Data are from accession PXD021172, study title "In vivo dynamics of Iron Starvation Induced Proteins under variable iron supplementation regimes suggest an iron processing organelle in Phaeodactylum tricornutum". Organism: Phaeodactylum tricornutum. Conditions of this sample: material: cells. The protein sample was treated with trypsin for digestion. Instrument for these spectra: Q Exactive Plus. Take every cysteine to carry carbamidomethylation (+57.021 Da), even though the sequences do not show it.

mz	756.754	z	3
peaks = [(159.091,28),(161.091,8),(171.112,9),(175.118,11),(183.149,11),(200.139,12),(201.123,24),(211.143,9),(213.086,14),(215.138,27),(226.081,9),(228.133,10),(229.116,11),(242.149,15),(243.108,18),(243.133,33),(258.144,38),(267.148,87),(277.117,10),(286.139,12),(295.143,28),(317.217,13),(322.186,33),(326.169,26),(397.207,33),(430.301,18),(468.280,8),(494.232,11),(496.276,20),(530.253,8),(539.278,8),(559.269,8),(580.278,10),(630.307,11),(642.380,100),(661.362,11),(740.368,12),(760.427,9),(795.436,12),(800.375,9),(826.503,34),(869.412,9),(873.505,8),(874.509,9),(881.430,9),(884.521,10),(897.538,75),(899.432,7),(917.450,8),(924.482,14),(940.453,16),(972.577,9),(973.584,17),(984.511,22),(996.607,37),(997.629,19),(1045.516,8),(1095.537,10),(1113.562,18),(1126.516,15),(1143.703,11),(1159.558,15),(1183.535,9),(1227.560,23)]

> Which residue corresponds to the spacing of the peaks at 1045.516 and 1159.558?
The match is asparagine (N): gap 114.042, residue mass 114.043.

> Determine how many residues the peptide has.
Residues: 22.

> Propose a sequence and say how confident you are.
{"LETSQASTVQNLVAAIPDLAVK": "high"}

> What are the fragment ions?
y3 = 317.217, y4 = 430.301, y6 = 642.380, y8 = 826.503, y9 = 897.538, y10 = 996.607, b2 = 243.133, b5 = 559.269, b6 = 630.307, b9 = 917.450, b10 = 1045.516, b11 = 1159.558, b3-H2O = 326.169, b8-H2O = 800.375, a2 = 215.138, int VAA = 242.149, int AIPD = 397.207, int PDLAV = 496.276

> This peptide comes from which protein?
Uncharacterized protein (PHATRDRAFT_41038, B7GD45), residues 54 to 75.

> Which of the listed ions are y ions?
y3, y4, y6, y8, y9 and y10.

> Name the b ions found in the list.
b2, b5, b6, b9, b10 and b11.

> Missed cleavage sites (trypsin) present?
None.